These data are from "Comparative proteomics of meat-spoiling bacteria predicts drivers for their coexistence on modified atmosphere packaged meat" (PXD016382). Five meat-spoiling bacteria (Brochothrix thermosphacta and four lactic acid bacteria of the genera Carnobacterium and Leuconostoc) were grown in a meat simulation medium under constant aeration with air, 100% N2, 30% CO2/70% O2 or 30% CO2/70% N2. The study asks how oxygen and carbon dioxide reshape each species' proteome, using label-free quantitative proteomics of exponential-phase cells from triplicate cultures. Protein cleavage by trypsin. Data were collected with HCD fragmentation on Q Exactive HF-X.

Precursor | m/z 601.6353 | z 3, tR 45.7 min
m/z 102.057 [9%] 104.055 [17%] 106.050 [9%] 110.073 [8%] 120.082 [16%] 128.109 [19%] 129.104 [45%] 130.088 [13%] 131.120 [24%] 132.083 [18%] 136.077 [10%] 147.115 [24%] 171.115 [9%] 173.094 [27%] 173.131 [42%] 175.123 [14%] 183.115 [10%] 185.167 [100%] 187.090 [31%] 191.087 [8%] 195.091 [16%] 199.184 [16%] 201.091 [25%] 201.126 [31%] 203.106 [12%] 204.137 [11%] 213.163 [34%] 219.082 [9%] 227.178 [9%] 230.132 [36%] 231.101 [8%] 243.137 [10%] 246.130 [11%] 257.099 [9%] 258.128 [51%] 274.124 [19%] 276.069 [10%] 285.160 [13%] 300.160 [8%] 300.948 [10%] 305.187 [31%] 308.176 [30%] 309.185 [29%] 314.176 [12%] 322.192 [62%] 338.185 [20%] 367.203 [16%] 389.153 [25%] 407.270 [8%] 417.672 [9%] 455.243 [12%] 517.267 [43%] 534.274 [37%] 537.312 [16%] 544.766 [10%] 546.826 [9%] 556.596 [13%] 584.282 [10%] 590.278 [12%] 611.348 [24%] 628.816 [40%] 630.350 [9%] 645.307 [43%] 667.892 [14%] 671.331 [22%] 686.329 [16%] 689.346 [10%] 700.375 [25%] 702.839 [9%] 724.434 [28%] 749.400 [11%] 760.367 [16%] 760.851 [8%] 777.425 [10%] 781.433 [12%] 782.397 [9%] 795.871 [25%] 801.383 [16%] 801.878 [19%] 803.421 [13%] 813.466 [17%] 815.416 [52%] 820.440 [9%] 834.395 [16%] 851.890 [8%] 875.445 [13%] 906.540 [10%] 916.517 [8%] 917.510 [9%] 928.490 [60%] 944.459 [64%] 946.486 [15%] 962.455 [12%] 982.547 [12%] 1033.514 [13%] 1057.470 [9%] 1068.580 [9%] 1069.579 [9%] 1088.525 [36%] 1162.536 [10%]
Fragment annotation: y1 +R at 175.12; y2 +F at 322.19; y4 +PD at 534.27; y5 +H at 671.33; y6 +Y at 834.40; y7 +Q at 962.46; y8 +A at 1033.51; y9 +E at 1162.54; y11++ +LE at 702.84; y13++ +AD at 795.87; b2 +LV at 213.16; y7-H2O at 944.46; a2 at 185.17; E immonium at 102.06; H immonium at 110.07; F immonium at 120.08; Y immonium at 136.08
Candidate: LVADLEEAQYHPDFR (confidence 0.99)
Monoisotopic mass: 1801.8635 Da
Precursor mass error: +11.4 ppm
Bonds covered: 10 of 14
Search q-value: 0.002
Species: Carnobacterium divergens
Probably mixed in: KISANDMVASVVHDYR/3 at m/z 602.31, with y2 at 338.19; y4 at 590.28; y5 at 689.35; y7 at 875.45; y8 at 946.49